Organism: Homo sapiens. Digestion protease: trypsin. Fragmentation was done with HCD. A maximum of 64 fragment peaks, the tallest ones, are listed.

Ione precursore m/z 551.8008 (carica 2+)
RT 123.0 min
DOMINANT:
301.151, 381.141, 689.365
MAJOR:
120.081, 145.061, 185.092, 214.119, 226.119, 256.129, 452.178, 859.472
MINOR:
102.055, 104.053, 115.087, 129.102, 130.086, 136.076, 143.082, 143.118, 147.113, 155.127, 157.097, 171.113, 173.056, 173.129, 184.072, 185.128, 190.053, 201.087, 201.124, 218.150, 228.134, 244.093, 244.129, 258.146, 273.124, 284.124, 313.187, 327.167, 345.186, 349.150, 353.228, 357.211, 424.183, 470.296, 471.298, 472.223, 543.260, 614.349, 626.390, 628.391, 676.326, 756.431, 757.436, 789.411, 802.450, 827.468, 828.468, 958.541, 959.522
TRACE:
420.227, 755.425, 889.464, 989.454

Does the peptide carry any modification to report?
Yes. Reportable: carbamylation on the N-terminus.

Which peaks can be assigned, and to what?
147.113: y1 +K
218.150: y2 +A
420.227: y4 +MA
689.365: y7 +PTA
345.186: y7(2+)
802.450: y8 +L
859.472: y9 +G
958.541: y10 +V
145.061: b1 +(carb)-T
244.129: b2 +V
301.151: b3 +G
129.102: y1-H2O
130.086: y1-NH3
201.124: y2-NH3
226.119: b2-H2O
472.223: int PTAMA
543.260: int PTAMAA
104.053: imm(M)

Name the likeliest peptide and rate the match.
(carb)-TVGLPTAMAAK (99%)